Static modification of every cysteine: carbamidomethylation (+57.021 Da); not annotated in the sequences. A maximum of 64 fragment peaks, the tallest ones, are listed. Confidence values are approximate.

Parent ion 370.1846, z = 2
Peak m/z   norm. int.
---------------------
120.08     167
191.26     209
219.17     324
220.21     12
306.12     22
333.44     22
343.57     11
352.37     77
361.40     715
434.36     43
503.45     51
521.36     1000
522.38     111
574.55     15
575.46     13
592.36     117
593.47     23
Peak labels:
333.44: y3
434.36: y4
521.36: y5
592.36: y6
219.17: b2
306.12: b3
503.45: y5-H2O
191.26: a2
361.40: p-H2O²⁺
522.38: y5+i
Sequence: FASTGEK
Reliability: confident
Formula: C32H50N8O12; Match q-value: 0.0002

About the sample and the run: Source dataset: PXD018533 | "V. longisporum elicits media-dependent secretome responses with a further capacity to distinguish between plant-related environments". Sampled organism(s): Verticillium longisporum. The study compares the secreted proteins (exoproteome) of the vascular plant pathogen Verticillium longisporum grown in different media, including non-plant media, pectin-rich simulated xylem medium and xylem sap extracted from Brassica napus. Pre-grown mycelium was shifted into each medium for four days, and supernatant proteins were analysed by gel-based label-free LC-MS/MS. Supernatant proteins precipitated with TCA/acetone, separated by 12% SDS-PAGE, lanes cut into ten slices, in-gel trypsin digestion; C18 PepMap nano-LC with LTQ Velos Pro MS/MS; Proteome Discoverer Sequest/Mascot search, spectral counting. Sample conditions: strain: Vl43; material: culture supernatant (exoproteome); medium: simulated xylem medium; time: 4 days in test medium after 4 days pre-culture. The peptides result from digestion with trypsin. Run on LTQ Orbitrap Velos, fragmented with CID. Fragment m/z values are accurate only to about 0.5.